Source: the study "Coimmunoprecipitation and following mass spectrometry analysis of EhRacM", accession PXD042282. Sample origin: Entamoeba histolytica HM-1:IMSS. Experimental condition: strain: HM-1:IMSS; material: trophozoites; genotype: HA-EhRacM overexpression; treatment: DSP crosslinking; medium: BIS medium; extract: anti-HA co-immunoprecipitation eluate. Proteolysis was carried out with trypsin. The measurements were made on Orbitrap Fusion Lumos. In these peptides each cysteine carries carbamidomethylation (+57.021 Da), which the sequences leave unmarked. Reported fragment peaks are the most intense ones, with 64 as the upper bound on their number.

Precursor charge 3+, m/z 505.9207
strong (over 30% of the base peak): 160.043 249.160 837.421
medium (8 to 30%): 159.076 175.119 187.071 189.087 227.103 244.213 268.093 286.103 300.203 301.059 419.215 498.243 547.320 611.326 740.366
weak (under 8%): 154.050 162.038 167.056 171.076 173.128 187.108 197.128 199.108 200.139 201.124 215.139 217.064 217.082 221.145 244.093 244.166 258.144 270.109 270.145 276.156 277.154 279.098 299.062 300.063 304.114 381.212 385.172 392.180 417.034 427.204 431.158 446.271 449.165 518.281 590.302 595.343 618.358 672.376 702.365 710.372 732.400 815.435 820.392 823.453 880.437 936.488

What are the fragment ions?
y1 175.119
a2 249.160
b2 277.154
internal DST-H2O 286.103
internal DST 304.114
b3 392.180
y7 2+ 419.215
y3 427.204
y4 498.243
y5 611.326
y6 740.366
y7-NH3 820.392
y7 837.421
y8 936.488

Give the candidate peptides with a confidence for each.
LYDSTVPELAHDR
Match confidence: 99%
Likely co-fragmented peptide: GELDTLYAK (2+, m/z 505.27): b2 187.071, y3 381.212, y5 595.343, y6 710.372, y7 823.453